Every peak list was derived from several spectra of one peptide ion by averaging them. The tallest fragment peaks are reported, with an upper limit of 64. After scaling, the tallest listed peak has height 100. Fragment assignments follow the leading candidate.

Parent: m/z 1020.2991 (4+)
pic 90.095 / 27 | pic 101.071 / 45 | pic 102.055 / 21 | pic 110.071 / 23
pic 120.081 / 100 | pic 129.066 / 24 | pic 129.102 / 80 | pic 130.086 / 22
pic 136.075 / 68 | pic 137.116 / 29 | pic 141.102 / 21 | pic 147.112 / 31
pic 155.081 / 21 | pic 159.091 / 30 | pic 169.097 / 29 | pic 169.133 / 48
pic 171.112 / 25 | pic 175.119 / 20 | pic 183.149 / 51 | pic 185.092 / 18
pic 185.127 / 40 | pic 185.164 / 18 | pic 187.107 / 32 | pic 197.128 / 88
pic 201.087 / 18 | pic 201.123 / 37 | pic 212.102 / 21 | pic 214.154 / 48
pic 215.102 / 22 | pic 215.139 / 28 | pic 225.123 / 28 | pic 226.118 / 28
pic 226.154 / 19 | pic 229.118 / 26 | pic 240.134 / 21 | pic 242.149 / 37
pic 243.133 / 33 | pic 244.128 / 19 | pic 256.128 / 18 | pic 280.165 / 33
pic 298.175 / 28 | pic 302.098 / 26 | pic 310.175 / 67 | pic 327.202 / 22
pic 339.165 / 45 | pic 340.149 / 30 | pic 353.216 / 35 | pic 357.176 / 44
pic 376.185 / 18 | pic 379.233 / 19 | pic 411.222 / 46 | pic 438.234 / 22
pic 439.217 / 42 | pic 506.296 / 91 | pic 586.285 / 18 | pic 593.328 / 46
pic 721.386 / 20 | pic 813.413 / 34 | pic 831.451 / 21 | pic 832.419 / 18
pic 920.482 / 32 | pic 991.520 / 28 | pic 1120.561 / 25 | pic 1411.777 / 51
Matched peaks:
101.071,a1
102.055,imm. E
120.081,imm. F
129.102,y1-H2O
130.086,y1-NH3
136.075,imm. Y
147.112,y1
169.097,int. SV-H2O
169.133,int. PV-CO
171.112,int. GI
185.092,int. SP
185.127,int. AI
187.107,int. SV
197.128,int. PV
201.087,int. EA
201.123,int. LS
212.102,int. PN
214.154,a2
215.102,int. DV
215.139,int. IE-CO
225.123,b2-NH3
226.154,int. PK
229.118,int. LD
242.149,b2
243.133,int. IE
244.128,int. KD
280.165,int. PLS-H2O
298.175,int. PLS
310.175,y2
339.165,b3-H2O
340.149,b3-NH3
357.176,b3
376.185,int. FLD
438.234,b4-H2O
439.217,b4-NH3
506.296,y4
586.285,b5-NH3
593.328,y5
721.386,y6
813.413,b7-H2O
832.419,y7-NH3
920.482,y8
991.520,y9
1120.561,y10
Match: QLDVFLDPNDPKVIEQAIKDGIPLSVIEAAQQSPVYK [probable, 90%]
Calculated monoisotopic mass: 4077.1674 Da | Matched intensity: 75% | Protein's organism: Escherichia coli

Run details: The sample is from Escherichia coli. MS/MS fragmentation: HCD.